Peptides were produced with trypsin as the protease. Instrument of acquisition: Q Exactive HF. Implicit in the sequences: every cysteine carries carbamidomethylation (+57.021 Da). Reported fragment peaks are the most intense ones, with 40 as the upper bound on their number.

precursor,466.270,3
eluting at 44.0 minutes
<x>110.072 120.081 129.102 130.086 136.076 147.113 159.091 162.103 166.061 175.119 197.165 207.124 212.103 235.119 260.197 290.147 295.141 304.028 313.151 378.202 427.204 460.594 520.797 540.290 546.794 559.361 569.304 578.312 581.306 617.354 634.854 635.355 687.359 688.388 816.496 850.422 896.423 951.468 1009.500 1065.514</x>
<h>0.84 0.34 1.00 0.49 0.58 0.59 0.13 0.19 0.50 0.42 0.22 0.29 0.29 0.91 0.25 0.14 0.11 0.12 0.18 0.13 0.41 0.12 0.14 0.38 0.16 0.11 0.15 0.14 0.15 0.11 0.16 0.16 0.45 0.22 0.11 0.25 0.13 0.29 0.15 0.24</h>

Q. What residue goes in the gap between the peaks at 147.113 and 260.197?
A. Peak-to-peak difference 113.084; matches leucine or isoleucine (L/I), residue mass 113.084.

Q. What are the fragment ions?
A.
- y1, 147.11
- y2, 260.20
- y4, 559.36
- y6, 816.50
- y8 2+, 520.80
- y9 2+, 578.31
- y10 2+, 634.85
- b5, 581.31
- b9 2+, 569.30
- y1-H2O, 129.10
- y1-NH3, 130.09
- precursor-NH3 3+, 460.59
- H immonium, 110.07
- W immonium, 159.09
- y10 2+ iso1, 635.36

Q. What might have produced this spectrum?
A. KIDSHKEWLIK
ID confidence: secure, 99%

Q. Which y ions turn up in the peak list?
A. y1, y2, y4, y6, y8, y9 and y10.

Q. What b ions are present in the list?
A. b5 and b9.